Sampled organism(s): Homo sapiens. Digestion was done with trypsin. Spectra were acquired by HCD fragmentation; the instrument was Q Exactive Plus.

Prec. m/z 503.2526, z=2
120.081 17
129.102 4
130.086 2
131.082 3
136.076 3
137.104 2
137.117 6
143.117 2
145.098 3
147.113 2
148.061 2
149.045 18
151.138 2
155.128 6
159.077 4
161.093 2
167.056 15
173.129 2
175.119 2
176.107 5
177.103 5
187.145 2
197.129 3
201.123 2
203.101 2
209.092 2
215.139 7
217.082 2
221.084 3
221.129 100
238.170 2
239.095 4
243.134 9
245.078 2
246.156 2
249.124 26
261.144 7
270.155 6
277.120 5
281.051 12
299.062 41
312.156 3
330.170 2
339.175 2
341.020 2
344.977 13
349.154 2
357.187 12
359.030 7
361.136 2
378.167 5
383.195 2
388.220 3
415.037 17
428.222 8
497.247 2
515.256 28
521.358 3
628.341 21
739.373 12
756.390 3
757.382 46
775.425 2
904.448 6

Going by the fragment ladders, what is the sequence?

The neutral mass of the precursor (m/z 503.2526, 2+) is 1004.491 Da.

y ions in order from the C-terminus, measured from water plus a proton (19.018):
y1 155.128: +136.110 = K(+8.01)
y2 270.155: +115.027 = D
y3 357.187: +87.032 = S
y4 428.222: +71.035 = A
y5 515.256: +87.034 = S
y6 628.341: +113.085 = L/I
y7 757.382: +129.041 = E
y8 904.448: +147.066 = F
From the last y ion to the whole peptide (MH+): 101.05 = T

Here is the b series, read from the N-terminus and starting from a proton (1.007):
b2 249.124: +248.117 = possibly F + T
b3 378.167: +129.043 = E

Assigned peptide TFEISASDK[+8.0142], theoretical mass 1004.491 Da. The masses do not tell L from I, so that choice is not read from the ladders.

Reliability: almost certain
Peak assignments:
120.081,immonium F
131.082,int SA-CO
137.117,y1-H2O
155.128,y1
159.077,int SA
173.129,int IS-CO
201.123,int IS
215.139,int EI-CO
221.129,a2
243.134,int EI
249.124,b2
270.155,y2
277.120,int FE
339.175,y3-H2O
357.187,y3
361.136,int SASD
378.167,b3
428.222,y4
497.247,y5-H2O
515.256,y5
628.341,y6
739.373,y7-H2O
757.382,y7
904.448,y8